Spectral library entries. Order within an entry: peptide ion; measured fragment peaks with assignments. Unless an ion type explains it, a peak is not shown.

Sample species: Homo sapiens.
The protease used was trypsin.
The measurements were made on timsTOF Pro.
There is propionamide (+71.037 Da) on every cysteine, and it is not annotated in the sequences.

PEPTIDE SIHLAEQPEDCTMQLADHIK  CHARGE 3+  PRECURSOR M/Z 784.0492
1) 338.18 (Intensität 63) (b3)
2) 342.13 (Intensität 24) (PED internal)
3) 397.26 (Intensität 21) (y3)
4) 451.27 (Intensität 26) (b4)
5) 512.28 (Intensität 35) (y4)
6) 522.30 (Intensität 28) (b5)
7) 565.31 (Intensität 15) (y5-H2O)
8) 583.32 (Intensität 45) (y5)
9) 651.35 (Intensität 52) (b6)
10) 673.32 (Intensität 19) (y11 2+)
11) 696.40 (Intensität 77) (y6)
12) 717.34 (Intensität 14) (y18 3+)
13) 729.34 (Intensität 14) (y12-NH3 2+)
14) 761.40 (Intensität 19) (b7-H2O)
15) 779.41 (Intensität 100) (b7)
16) 786.36 (Intensität 45) (y13 2+)
17) 807.43 (Intensität 29) (y7-NH3)
18) 824.46 (Intensität 78) (y7)
19) 841.39 (Intensität 16) (y14-H2O 2+)
20) 955.50 (Intensität 47) (y8)
21) 1056.55 (Intensität 23) (y9)
22) 1120.52 (Intensität 23) (b10)
23) 1345.61 (Intensität 22) (y11)
Estimated confidence: near certain

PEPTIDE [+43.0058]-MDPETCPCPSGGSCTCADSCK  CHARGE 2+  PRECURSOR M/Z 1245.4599
1) 523.22 (Intensität 53) (y4)
2) 570.23 (Intensität 22) (PCPSGG internal)
3) 594.26 (Intensität 64) (y5)
4) 768.30 (Intensität 47) (y6)
5) 850.33 (Intensität 19) (y15 2+)
6) 869.35 (Intensität 28) (y7)
7) 937.35 (Intensität 62) (y16 2+)
8) 987.88 (Intensität 30) (y17 2+)
9) 1043.40 (Intensität 12) (y8)
10) 1100.93 (Intensität 100) (y19 2+)
11) 1130.42 (Intensität 15) (y9)
12) 1158.44 (Intensität 60) (y20 2+)
13) 1428.55 (Intensität 81) (y13)
14) 1429.53 (Intensität 16) (b13-H2O)
15) 1699.66 (Intensität 14) (y15)
Estimated confidence: very likely

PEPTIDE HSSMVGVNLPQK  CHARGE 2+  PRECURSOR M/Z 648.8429
1) 226.12 (Intensität 17) (PQ internal)
2) 312.13 (Intensität 20) (b3)
3) 372.22 (Intensität 100) (y3)
4) 425.16 (Intensität 16) (b4-H2O)
5) 443.17 (Intensität 20) (b4)
6) 485.31 (Intensität 30) (y4)
7) 542.24 (Intensität 43) (b5)
8) 599.26 (Intensität 27) (b6)
9) 599.35 (Intensität 27) (y5)
10) 639.83 (Intensität 99) (precursor-H2O 2+)
11) 698.33 (Intensität 37) (b7)
12) 755.44 (Intensität 55) (y7)
13) 794.36 (Intensität 12) (b8-H2O)
14) 812.37 (Intensität 59) (b8)
15) 854.51 (Intensität 36) (y8)
16) 897.46 (Intensität 21) (a9)
17) 907.45 (Intensität 23) (b9-H2O)
18) 925.45 (Intensität 72) (b9)
19) 985.55 (Intensität 20) (y9)
20) 1072.58 (Intensität 58) (y10)
21) 1159.60 (Intensität 49) (y11)
Estimated confidence: near certain

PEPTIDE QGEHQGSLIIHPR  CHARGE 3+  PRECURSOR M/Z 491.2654
1) 272.17 (Intensität 21) (y2)
2) 409.23 (Intensität 39) (y3)
3) 435.16 (Intensität 13) (b4-NH3)
4) 452.19 (Intensität 9) (b4)
5) 522.32 (Intensität 100) (y4)
6) 619.26 (Intensität 9) (b6-H2O)
7) 620.24 (Intensität 26) (b6-NH3)
8) 635.40 (Intensität 54) (y5)
9) 706.29 (Intensität 18) (b7-H2O)
10) 707.27 (Intensität 26) (b7-NH3)
11) 724.30 (Intensität 9) (b7)
12) 820.36 (Intensität 31) (b8-NH3)
13) 835.51 (Intensität 9) (y7)
14) 837.38 (Intensität 9) (b8)
15) 838.39 (Intensität 9) (b8 iso1)
16) 933.44 (Intensität 11) (b9-NH3)
Estimated confidence: near certain